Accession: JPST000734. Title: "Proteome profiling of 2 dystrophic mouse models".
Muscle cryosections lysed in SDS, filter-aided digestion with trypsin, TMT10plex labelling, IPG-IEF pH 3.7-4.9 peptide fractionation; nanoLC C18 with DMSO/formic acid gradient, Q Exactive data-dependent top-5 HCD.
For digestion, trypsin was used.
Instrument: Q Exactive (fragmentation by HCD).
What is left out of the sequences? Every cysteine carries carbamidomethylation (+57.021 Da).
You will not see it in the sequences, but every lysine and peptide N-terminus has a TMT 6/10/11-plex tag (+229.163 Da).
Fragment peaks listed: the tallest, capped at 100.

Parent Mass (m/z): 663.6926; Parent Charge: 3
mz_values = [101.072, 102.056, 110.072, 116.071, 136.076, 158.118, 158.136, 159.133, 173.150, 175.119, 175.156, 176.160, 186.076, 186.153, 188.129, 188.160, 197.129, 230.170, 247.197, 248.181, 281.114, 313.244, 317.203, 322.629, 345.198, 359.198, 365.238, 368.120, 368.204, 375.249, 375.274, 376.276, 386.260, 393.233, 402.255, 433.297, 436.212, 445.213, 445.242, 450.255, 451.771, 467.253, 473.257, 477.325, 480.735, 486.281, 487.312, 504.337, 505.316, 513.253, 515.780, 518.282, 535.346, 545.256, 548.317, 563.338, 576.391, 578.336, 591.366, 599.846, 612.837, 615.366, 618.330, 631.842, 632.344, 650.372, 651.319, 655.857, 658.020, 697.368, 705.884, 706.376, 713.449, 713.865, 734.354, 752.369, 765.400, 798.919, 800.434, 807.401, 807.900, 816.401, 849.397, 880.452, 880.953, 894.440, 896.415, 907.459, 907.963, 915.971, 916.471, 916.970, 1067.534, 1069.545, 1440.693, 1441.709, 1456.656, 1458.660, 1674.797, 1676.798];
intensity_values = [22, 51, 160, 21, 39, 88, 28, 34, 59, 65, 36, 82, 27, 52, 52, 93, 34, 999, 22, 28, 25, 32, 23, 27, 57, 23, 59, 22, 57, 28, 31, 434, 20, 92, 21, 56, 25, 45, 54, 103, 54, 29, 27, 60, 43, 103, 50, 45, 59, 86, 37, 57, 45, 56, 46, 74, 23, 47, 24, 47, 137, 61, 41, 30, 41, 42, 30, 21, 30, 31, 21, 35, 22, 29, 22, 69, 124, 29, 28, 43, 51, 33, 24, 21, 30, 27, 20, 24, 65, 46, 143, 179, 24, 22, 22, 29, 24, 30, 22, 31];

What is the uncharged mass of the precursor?
1988.056 Da [(m/z − 1.00728) × 3].

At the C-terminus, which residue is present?
Lysine, i.e. K.

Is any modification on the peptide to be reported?
None to report.

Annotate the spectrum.
immonium E = 102.056, immonium Y = 136.076, tag ion = 230.170, a1 = 365.238, y1 = 376.276, b1 = 393.233, b2 = 450.255, a3 = 535.346, y5++ = 548.317, b3 = 563.338, y3 = 578.336, y6++ = 612.837, b4 = 650.372, precursor-NH3+++ = 658.020, b8-H2O++ = 697.368, y8++ = 713.865, b5 = 765.400, y10++ = 798.919, b10++ = 807.401, b10++ isotope = 807.900, b6 = 894.440

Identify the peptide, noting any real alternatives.
YGISDECKSDK
P(correct): 0.99

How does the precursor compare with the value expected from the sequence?
The error is +3.3 ppm relative to the theoretical m/z of 663.6904.